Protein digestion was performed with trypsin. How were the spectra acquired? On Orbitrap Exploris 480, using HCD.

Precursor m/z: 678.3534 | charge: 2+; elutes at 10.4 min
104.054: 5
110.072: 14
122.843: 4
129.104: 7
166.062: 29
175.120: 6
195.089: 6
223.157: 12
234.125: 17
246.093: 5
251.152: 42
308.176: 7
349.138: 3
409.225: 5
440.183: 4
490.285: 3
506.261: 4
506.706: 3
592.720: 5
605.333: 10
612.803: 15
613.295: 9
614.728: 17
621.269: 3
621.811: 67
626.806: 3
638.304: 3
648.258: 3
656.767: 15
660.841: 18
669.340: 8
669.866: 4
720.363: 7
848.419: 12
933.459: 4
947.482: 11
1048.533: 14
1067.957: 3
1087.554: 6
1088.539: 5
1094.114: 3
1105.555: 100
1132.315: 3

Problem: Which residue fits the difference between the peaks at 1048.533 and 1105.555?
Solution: The difference is 57.022, which corresponds to glycine (G), residue mass 57.021.

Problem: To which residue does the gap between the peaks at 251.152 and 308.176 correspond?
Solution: Peak-to-peak difference 57.024; matches glycine (G), residue mass 57.021.

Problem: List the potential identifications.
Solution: IHGTVQDVTTER (confidence 0.99)

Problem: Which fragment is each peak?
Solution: 175.120 is y1, 506.261 is y4, 605.333 is y5, 720.363 is y6, 848.419 is y7, 947.482 is y8, 1048.533 is y9, 1105.555 is y10, 621.811 is y11^2, 251.152 is b2, 308.176 is b3, 409.225 is b4, 1087.554 is y10-H2O, 1088.539 is y10-NH3, 612.803 is y11-H2O^2, 613.295 is y11-NH3^2, 490.285 is b5-H2O, 223.157 is a2, 669.340 is p-H2O^2, 195.089 is int. HG, 110.072 is imm. H

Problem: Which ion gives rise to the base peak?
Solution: What appears at m/z 1105.555 is y10, namely the last 10 residues (GTVQDVTTER), charge 1+.

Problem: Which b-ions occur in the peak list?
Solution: b2, b3 and b4.

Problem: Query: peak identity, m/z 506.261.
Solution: The signal at m/z 506.261 corresponds to y4, namely the last 4 residues (TTER), charge 1+.